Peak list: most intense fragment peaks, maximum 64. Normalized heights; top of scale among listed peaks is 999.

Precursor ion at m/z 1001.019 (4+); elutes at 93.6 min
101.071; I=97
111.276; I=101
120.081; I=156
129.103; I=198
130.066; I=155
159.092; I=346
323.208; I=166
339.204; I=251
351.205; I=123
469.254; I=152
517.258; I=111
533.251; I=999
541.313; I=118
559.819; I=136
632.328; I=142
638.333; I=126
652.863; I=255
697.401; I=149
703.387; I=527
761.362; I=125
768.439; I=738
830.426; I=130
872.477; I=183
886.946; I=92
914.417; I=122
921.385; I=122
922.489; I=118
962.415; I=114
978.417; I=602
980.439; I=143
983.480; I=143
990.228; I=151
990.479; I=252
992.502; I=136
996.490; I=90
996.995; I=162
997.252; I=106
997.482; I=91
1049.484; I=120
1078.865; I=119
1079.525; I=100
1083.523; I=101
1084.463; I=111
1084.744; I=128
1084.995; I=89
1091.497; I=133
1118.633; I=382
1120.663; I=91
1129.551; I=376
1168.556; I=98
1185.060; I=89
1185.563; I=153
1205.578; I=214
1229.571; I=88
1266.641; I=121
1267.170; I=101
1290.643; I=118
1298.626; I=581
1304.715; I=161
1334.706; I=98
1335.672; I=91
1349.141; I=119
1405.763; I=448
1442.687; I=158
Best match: GIRVN(+0.98)GVAPGPVWTPIQPASKPAEMIQNLGC(+57.02)EVPM(+15.99)NR (likely); or GIRVN(+0.98)GVAPGPVWTPIQPASKPAEMIQNLGC(+57.02)EVP(+15.99)MNR (unlikely)
Observed mass: 4000.047 Da
Identified fragments under the best match: 533.251 -> y4 | 768.439 -> b8 | 978.417 -> y8 | 1298.626 -> y23^2 | 703.387 -> b14^2 | 1405.763 -> b14 | 1118.633 -> b12 | 1129.551 -> y20^2 | 159.092 -> W immonium | 652.863 -> b13^2 | 339.204 -> internal PIQ | 872.477 -> b17^2 | 1304.715 -> b13 | 1185.563 -> y21-17^2 13C | 469.254 -> y4-64 | 697.401 -> b7 | 632.328 -> y5 | 559.819 -> b12^2 | 1091.497 -> y9 | 638.333 -> internal PGPVWT | 761.362 -> y6 | 351.205 -> internal PGPV | 914.417 -> y8-64 | 921.385 -> y7 | 1266.641 -> y23-64^2 | 541.313 -> b5 | 1334.706 -> b26^2 | 101.071 -> Q immonium | 1185.060 -> y21-17^2

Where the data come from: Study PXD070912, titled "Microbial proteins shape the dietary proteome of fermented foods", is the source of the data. Sample details: material: tempeh; extract: SDS lysate, S-Trap tryptic peptides. Enzymatic digestion was performed using trypsin. MS2 spectra: HCD, acquired on Orbitrap Exploris 480.